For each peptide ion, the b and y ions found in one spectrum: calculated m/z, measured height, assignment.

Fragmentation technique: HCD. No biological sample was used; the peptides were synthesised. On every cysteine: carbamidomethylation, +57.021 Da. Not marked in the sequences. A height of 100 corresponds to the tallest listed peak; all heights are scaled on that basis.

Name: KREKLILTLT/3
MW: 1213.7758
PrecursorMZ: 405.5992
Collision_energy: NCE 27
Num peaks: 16
120.066 96 y1
233.150 7 y2
271.674 3 b4++
285.203 1 b2
328.216 9 b5++
334.197 1 y3
384.758 19 b6++
414.246 2 b3
441.300 31 b7++
491.824 100 b8++
542.341 6 b4
548.366 61 b9++
655.425 8 b5
768.509 20 b6
881.593 23 b7
982.641 7 b8

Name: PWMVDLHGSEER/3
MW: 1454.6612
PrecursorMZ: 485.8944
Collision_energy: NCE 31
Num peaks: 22
175.119 15 y1
284.139 41 b2
304.162 22 y2
357.662 53 y6++
414.204 34 y7++
415.180 9 b3
433.204 3 y3
440.213 2 b7++
471.717 19 y8++
512.239 3 b9++
520.236 10 y4
521.252 27 y9++
577.258 100 y5
586.772 56 y10++
629.275 14 b5
679.812 30 y11++
714.317 42 y6
742.359 2 b6
827.401 13 y7
942.428 24 y8
1041.496 18 y9
1172.536 5 y10

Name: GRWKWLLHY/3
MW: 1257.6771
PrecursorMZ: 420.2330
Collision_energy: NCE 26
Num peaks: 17
182.081 52 y1
214.130 24 b2
264.656 12 b4++
319.140 44 y2
357.695 48 b5++
366.197 12 y5++
400.209 4 b3
414.237 20 b6++
432.224 28 y3
470.779 20 b7++
528.304 56 b4
539.309 100 b8++
545.308 48 y4
714.383 4 b5
731.388 36 y5
827.468 4 b6
940.552 4 b7

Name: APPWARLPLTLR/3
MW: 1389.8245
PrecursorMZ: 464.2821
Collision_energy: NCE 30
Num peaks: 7
169.097 6 b2
175.119 3 y1
470.309 3 y8++
563.348 8 y9++
599.388 2 y5
611.875 100 y10++
660.401 4 y11++